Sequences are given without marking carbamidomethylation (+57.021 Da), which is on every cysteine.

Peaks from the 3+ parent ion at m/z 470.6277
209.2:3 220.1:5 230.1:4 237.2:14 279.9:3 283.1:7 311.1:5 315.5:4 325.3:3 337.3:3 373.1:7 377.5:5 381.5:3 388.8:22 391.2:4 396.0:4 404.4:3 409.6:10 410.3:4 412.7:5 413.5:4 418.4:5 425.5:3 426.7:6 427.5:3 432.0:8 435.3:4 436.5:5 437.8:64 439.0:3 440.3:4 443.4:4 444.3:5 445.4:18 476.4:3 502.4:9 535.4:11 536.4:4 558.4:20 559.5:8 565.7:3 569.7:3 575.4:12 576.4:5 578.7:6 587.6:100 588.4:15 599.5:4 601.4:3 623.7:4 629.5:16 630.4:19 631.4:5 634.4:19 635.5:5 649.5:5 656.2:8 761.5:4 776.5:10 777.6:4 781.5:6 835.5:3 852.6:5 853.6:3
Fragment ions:
445.4: y4
558.4: y5
629.5: y6
776.5: y7
388.8: y7^2
502.4: y10^2
587.6: y12^2
237.2: b2
535.4: b6
634.4: b7
781.5: b8
852.6: b9
209.2: a2
437.8: y13^3 or y8^2
536.4: b6 iso1
559.5: y5 iso1
635.5: b7 iso1
777.6: y7 iso1
853.6: b9 iso1
ID: VHGLAGVFALGLKK
Match probability: 99%
Chemical formula: C67H112N18O15
Theoretical neutral mass: 1408.8555 Da
Share of listed intensity explained: 59%
Backbone bonds with an ion: 7 of 13
Residues whose order the peaks leave open: V1-H2, G3-L4, A5-G6, G11-K14

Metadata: The biological material was derived from Arabidopsis thaliana. Conditions of this sample: strain: Col-0; material: whole seedlings; genotype: overexpression of GFP-ΔMRF7 (lacking DUF593); treatment: GFP-Trap pull-down; time: 2 weeks; medium: half-strength MS agar; extract: GFP-Trap co-immunoprecipitate, in-gel trypsin digest. Digest: trypsin. MS instrument: LTQ Orbitrap Velos | fragmentation: CID. The fragment scans are low resolution (about ±0.5 m/z).